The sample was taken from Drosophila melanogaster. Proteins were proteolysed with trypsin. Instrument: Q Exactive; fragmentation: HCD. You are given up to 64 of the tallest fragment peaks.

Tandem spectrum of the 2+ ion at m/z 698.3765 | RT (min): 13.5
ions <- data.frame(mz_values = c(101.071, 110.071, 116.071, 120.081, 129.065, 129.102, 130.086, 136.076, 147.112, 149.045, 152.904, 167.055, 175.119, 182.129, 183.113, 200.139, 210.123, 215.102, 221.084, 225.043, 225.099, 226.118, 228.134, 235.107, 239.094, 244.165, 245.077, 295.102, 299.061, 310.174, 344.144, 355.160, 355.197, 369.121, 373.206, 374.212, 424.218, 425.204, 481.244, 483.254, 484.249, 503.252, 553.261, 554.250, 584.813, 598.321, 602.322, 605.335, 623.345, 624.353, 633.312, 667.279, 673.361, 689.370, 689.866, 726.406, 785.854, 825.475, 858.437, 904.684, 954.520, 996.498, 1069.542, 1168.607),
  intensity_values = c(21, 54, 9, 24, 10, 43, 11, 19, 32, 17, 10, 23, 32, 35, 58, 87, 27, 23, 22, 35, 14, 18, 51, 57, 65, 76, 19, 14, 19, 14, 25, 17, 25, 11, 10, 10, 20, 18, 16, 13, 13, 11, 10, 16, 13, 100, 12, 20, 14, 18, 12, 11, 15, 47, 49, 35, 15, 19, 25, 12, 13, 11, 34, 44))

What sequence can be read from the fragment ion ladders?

Precursor m/z = 698.3765, charge = 2+, neutral mass = 1394.738 Da.

Here is the y series, read from the C-terminus and starting from water plus a proton (19.018):
y1 147.112: +128.094 = K
y2 244.165: +97.053 = P
y3 373.206: +129.041 = E
y5 598.321: +225.115 = a gap that could be P + Q
y6 726.406: +128.085 = K
y7 825.475: +99.069 = V
y8 954.520: +129.045 = E
y9 1069.542: +115.022 = D
y10 1168.607: +99.065 = V
Last y -> MH+ (whole peptide): 227.14 = a gap that could be A + R, or L/I + N, or Q + V

Together the steps give <gap 227.14>VDEVK<gap 225.115>EPK, with each open stretch written as its mass.

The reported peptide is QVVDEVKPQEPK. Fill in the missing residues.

Gap 227.14 -> QV (227.127)
Gap 225.115 -> PQ (225.111)
Whole peptide: calculated 1394.741 Da, measured 1394.738.

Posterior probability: 0.99
Marked peaks: 101.071 [a1]; 129.102 [y1-18]; 130.086 [y1-17]; 147.112 [y1]; 200.139 [a2]; 210.123 [b2-18]; 215.102 [int. VD]; 226.118 [int. PQ]; 228.134 [b2]; 244.165 [y2]; 245.077 [int. DE]; 310.174 [b3-17]; 344.144 [int. VDE]; 355.160 [int. PQE]; 355.197 [y3-18]; 373.206 [y3]; 424.218 [b4-18]; 425.204 [b4-17]; 483.254 [y4-18]; 484.249 [y4-17]; 553.261 [b5-18]; 554.250 [b5-17]; 584.813 [y10^2+]; 598.321 [y5]; 689.370 [precursor-18^2+]; 689.866 [precursor-17^2+]; 726.406 [y6]; 825.475 [y7]; 954.520 [y8]; 1069.542 [y9]; 1168.607 [y10]